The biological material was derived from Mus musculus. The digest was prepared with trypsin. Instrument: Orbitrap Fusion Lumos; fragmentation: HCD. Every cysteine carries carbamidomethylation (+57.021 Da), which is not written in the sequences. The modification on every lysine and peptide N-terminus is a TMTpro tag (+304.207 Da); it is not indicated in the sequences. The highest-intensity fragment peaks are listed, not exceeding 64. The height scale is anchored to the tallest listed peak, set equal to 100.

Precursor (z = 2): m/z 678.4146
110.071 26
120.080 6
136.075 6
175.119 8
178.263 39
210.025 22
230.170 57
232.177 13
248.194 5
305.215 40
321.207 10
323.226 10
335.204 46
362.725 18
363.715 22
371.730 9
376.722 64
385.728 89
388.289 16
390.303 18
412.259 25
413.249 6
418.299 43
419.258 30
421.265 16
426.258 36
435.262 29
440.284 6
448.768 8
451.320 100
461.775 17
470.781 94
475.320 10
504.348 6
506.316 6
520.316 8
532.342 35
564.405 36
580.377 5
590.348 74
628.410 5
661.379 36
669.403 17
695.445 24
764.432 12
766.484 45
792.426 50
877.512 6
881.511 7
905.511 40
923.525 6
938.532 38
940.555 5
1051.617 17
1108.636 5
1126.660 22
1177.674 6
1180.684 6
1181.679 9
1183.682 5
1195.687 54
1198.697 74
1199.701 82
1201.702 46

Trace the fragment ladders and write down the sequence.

The precursor, m/z 678.4146 with charge state 2+, has neutral mass 1354.815 Da.

y series from the C-terminal end, starting value H2O + H+ (19.018):
y1 451.320: +432.302 = K(+304.21)
y2 564.405: +113.085 = L/I
y3 695.445: +131.040 = M
y4 766.484: +71.039 = A
y5 881.511: +115.027 = D
y6 938.532: +57.021 = G
From the final y ion to the whole peptide (MH+): 417.29 = L/I with the terminal +304.21

The b-ion series, read from the N-terminus, with a start of 1.007 (one proton):
b1 418.299: +417.292 = L/I with the terminal +304.21
b2 475.320: +57.021 = G
b3 590.348: +115.028 = D
b4 661.379: +71.031 = A
b5 792.426: +131.047 = M
b6 905.511: +113.085 = L/I
The last b ion falls 432.30 short of MH+ minus water, which corresponds to K(+304.21)

Record: peptide LGDAMLK, matched; mass 1354.814 Da, calculated. The masses do not tell L from I, so that choice is not read from the ladders.

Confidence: 99%
Assignments: 451.320 -> y1 | 590.348 -> b3 | 792.426 -> b5 | 766.484 -> y4 | 418.299 -> b1 | 905.511 -> b6 | 305.215 -> tag ion | 938.532 -> y6 | 661.379 -> b4 | 564.405 -> y2 | 695.445 -> y3 | 390.303 -> a1 | 764.432 -> a5 | 475.320 -> b2 | 881.511 -> y5 | 877.512 -> a6